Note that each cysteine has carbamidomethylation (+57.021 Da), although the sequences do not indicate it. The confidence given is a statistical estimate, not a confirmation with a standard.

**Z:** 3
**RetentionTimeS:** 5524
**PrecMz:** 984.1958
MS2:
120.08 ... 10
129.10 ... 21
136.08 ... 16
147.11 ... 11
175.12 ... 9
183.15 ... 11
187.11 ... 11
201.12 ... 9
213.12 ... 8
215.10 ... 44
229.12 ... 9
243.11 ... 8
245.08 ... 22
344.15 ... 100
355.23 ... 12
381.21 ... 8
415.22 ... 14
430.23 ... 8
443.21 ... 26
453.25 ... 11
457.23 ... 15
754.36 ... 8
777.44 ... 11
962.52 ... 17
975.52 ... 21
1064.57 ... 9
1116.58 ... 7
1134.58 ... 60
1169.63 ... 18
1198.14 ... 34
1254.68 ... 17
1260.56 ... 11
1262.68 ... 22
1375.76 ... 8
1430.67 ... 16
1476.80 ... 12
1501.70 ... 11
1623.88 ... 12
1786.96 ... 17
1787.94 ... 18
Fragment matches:
mz,ion
147.11,y1 +K
381.21,y3 +SF
1134.58,y11
1262.68,y12 +K
1375.76,y13 +I
1476.80,y14 +T
1623.88,y15 +F
1786.96,y16 +Y
1064.57,y19^2+ +NQV
1169.63,y21^2+ +PI
1198.14,y22^2+ +G
1254.68,y23^2+ +L
215.10,b2 +VD
344.15,b3 +E
443.21,b4 +V
129.10,y1-H2O
1116.58,y11-H2O
187.11,a2
415.22,a4
201.12,internal EV-CO
229.12,internal EV
243.11,internal NQ
245.08,internal DE
453.25,internal PINQ
457.23,internal DEVL
120.08,imm(F)
136.08,imm(Y)
Peptide: VDEVLGPINQVYFTIKPSEGIQAASFK
Confidence: confident, 99%
PTMs: none
Molecular formula: C136H212N32O41
Monoisotopic mass: 2949.5488 Da
Precursor error: +5.7 ppm
Cleavages seen: 14 of 26
Measured neutral mass: 2949.566 Da

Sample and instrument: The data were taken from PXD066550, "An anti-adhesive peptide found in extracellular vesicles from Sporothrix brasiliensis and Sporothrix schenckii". This sample is of Sporothrix sp. origin. Digest: trypsin. Recorded with HCD fragmentation (instrument: Orbitrap Exploris 480).